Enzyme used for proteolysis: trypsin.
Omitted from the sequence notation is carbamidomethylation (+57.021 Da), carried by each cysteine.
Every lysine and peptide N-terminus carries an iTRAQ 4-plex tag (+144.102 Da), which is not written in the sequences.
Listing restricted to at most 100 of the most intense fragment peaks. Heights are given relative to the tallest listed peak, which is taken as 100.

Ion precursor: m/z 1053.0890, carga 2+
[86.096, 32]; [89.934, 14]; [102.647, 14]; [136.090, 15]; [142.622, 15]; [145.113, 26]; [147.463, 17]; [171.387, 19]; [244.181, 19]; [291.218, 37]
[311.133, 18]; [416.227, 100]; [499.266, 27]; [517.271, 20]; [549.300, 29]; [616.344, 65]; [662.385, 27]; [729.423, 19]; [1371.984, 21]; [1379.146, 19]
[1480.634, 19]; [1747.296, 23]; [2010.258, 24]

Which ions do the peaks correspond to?
291.218,y1
549.300,y3
662.385,y4
244.181,b1
416.227,b3
517.271,b4
616.344,b5
729.423,b6
499.266,b4-H2O
86.096,imm. L/I

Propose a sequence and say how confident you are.
VGDTVIEFDLPLLEEK (very strong)

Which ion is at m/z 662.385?
The peak at m/z 662.385 is y4: the last 4 residues (LEEK), charge 1+.

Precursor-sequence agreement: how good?
The calculated m/z is 1053.0846, so the error is +4.1 ppm.

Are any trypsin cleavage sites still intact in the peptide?
No missed sites.

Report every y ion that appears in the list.
y1, y3 and y4.